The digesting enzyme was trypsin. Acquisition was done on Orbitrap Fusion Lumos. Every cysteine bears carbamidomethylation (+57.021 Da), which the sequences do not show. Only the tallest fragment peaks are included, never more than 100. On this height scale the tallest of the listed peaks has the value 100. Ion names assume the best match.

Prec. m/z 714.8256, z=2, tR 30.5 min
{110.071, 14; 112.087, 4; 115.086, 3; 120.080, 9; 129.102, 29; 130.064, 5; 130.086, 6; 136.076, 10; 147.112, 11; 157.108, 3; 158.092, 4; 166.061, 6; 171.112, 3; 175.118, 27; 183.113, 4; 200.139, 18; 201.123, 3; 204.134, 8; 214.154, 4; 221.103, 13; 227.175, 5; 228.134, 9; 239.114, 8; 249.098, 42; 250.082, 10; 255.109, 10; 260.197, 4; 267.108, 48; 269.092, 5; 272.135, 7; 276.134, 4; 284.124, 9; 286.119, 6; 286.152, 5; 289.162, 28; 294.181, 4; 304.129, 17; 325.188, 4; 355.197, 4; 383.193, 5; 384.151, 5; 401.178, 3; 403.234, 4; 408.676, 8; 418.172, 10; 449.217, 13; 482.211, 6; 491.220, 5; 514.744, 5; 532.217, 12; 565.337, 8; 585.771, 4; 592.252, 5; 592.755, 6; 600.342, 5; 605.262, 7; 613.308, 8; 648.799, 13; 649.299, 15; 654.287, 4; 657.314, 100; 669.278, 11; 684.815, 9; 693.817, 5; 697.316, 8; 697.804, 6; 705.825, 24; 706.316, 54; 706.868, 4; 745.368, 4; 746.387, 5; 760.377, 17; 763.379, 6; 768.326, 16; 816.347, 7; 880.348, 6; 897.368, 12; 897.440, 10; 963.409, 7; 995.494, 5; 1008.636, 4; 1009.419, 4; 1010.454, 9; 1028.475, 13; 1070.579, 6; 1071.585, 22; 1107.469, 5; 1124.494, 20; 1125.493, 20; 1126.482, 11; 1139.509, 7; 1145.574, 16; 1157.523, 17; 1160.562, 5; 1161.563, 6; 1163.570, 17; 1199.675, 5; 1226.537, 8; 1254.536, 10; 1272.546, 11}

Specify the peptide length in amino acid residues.
Peptide length = 11 residues.

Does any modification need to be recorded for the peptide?
Negative.

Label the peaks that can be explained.
175.118	y1
613.308	y5
760.377	y6
897.440	y7
449.217	y7²⁺
1028.475	y8
514.744	y8²⁺
1157.523	y9
657.314	y10²⁺
272.135	b2
401.178	b3
532.217	b4
669.278	b5
816.347	b6
408.676	b6²⁺
963.409	b7
482.211	b7²⁺
1126.482	b8
592.252	b9²⁺
1254.536	b10
157.108	y1-H2O
158.092	y1-NH3
286.152	y3-NH3
1139.509	y9-H2O
648.799	y10-NH3²⁺
255.109	b2-NH3
384.151	b3-NH3
1226.537	a10
705.825	prec-H2O²⁺
706.316	prec-NH3²⁺
110.071	imm(H)
112.087	imm(R-NH3)
120.080	imm(F)
136.076	imm(Y)
592.755	b9²⁺ isotope
649.299	y10-NH3²⁺ isotope

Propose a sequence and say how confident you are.
#1 DREMHFFYGAR - 0.99